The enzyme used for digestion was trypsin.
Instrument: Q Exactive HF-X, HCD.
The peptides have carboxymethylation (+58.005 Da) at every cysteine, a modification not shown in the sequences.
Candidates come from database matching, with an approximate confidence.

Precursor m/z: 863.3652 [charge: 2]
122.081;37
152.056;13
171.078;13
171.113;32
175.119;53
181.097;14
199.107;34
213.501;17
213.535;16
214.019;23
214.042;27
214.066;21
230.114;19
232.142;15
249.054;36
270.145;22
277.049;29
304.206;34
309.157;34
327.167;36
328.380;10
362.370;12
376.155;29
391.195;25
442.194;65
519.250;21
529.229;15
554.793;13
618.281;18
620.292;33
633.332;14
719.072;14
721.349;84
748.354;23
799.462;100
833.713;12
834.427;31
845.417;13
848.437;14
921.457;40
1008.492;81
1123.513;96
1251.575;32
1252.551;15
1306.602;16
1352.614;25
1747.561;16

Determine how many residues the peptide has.
Residue count: 15.

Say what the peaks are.
m/z 171.113: internal PT-CO
m/z 175.119: y1
m/z 181.097: internal PT-H2O
m/z 199.107: internal PT
m/z 230.114: internal TQ
m/z 249.054: a2
m/z 277.049: b2
m/z 309.157: internal PTQ-H2O
m/z 327.167: internal PTQ
m/z 391.195: y3
m/z 442.194: internal PTQD
m/z 519.250: y4
m/z 620.292: y5
m/z 721.349: y6
m/z 834.427: y7
m/z 921.457: y8
m/z 1008.492: y9
m/z 1123.513: y10
m/z 1251.575: y11
m/z 1352.614: y12

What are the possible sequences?
#1 DCPTQDSSITTQTDR: 99%

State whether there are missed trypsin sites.
It has none.

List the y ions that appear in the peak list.
y1, y3, y4, y5, y6, y7, y8, y9, y10, y11 and y12.